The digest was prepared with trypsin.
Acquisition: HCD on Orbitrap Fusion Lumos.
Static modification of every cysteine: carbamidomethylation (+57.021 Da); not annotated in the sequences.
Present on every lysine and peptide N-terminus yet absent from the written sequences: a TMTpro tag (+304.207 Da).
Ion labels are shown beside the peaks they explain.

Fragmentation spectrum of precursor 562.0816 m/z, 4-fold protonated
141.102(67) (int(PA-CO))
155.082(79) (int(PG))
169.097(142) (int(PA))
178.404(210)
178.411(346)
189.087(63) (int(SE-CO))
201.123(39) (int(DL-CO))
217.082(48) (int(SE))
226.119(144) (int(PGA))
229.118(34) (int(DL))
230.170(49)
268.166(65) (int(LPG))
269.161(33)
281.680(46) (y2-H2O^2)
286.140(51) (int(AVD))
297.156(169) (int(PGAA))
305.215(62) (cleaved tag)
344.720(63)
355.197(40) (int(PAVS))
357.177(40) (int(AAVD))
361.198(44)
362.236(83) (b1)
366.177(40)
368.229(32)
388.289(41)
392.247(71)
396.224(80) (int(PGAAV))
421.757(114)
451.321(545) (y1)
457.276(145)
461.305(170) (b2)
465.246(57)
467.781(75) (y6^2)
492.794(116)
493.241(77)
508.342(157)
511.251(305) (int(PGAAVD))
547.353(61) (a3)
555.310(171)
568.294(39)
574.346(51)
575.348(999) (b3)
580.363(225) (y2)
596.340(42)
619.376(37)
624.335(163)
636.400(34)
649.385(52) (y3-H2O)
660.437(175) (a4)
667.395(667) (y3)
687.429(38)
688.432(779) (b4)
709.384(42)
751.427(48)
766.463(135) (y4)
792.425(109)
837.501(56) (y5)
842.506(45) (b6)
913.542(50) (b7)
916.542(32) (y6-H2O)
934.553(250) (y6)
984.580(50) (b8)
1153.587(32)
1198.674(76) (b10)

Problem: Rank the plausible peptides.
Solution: GVNLPGAAVDLPAVSEK [very strong]

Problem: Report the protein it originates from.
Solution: Pyruvate kinase PKM (PKM, P14618), residues 208 to 224.

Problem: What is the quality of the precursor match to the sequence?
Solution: That is an error of -0.1 ppm, since the calculated m/z is 562.0816.

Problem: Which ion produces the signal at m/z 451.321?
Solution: At m/z 451.321 the ion is y1, which denotes the last residue (K), charge 1+.